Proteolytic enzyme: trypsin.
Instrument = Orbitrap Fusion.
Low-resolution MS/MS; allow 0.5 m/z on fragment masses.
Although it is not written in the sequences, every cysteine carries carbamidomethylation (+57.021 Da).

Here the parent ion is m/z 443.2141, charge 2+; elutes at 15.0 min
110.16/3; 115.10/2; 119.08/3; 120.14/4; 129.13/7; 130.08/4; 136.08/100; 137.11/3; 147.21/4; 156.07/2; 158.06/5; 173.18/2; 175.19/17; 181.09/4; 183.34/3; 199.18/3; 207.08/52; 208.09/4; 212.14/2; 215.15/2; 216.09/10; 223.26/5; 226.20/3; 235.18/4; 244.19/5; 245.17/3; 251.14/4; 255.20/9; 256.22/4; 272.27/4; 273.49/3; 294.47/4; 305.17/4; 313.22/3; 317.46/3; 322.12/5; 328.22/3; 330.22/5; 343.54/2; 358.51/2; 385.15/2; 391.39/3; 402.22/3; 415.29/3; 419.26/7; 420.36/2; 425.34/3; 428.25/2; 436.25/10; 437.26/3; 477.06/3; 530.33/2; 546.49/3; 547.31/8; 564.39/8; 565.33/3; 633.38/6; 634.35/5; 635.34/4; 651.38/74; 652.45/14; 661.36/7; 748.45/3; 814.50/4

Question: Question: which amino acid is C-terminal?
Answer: Arginine [R].

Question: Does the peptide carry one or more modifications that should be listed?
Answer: No modifications to list.

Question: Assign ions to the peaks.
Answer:
120.14 immonium F
136.08 immonium Y
175.19 y1
207.08 a2
235.18 b2
419.26 y3-17
420.36 y3-17 isotope
436.25 y3
437.26 y3 isotope
547.31 b5-17 or y4-17
633.38 y5-18
651.38 y5
652.45 y5 isotope
814.50 y6

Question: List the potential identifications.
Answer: {"AYSQNFR": "confident"}

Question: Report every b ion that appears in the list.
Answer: b2.

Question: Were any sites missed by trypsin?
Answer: There are none.